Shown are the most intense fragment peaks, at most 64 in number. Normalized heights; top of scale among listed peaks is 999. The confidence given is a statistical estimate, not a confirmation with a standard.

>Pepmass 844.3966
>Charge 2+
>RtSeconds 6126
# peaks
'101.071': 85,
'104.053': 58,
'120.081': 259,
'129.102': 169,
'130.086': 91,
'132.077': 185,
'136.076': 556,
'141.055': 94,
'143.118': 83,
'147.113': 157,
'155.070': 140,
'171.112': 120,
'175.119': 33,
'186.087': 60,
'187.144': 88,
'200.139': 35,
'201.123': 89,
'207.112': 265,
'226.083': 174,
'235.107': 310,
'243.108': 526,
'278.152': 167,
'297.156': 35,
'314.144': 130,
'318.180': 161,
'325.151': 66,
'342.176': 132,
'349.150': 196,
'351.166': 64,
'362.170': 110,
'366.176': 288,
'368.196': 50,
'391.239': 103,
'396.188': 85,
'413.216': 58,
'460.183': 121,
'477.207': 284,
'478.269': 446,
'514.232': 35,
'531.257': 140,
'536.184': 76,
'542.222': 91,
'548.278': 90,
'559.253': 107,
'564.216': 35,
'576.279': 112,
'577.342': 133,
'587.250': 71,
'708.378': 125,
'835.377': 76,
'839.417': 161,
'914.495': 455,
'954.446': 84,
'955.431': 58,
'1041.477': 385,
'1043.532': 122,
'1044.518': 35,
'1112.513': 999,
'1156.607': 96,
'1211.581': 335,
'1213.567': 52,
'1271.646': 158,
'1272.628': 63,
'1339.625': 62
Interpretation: YANQVASDMMVSLMK (secure, 99%)
Modifications: none | Formula: C71H118N18O23S3 | Theoretical neutral mass: 1686.7779 Da | Mass error: +0.4 ppm | Matched intensity: 66% | Cleavages seen: 13 of 14 | Source protein: A-kinase anchor protein 4 (AKAP4, Q5JQC9) | Residues: 336-350 | Organism: Homo sapiens | Measured neutral mass: 1686.779 Da | Order taken from the database: Y1-A2
Peak assignments:
* 101.071 = immonium Q
* 104.053 = immonium M
* 129.102 = y1-H2O
* 130.086 = y1-NH3
* 136.076 = immonium Y
* 143.118 = internal VA-CO
* 147.113 = y1
* 171.112 = internal VA
* 186.087 = internal AN
* 201.123 = internal SL
* 207.112 = a2
* 235.107 = b2
* 243.108 = internal NQ
* 278.152 = y2
* 314.144 = internal ANQ
* 342.176 = internal NQV
* 349.150 = b3
* 391.239 = y3
* 413.216 = internal ANQV
* 460.183 = b4-NH3
* 477.207 = b4
* 478.269 = y4
* 548.278 = a5
* 559.253 = b5-NH3
* 576.279 = b5
* 577.342 = y5
* 708.378 = y6
* 839.417 = y7
* 954.446 = y8
* 1041.477 = y9
* 1112.513 = y10
* 1211.581 = y11

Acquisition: Sample: Homo sapiens. Fragmentation by HCD.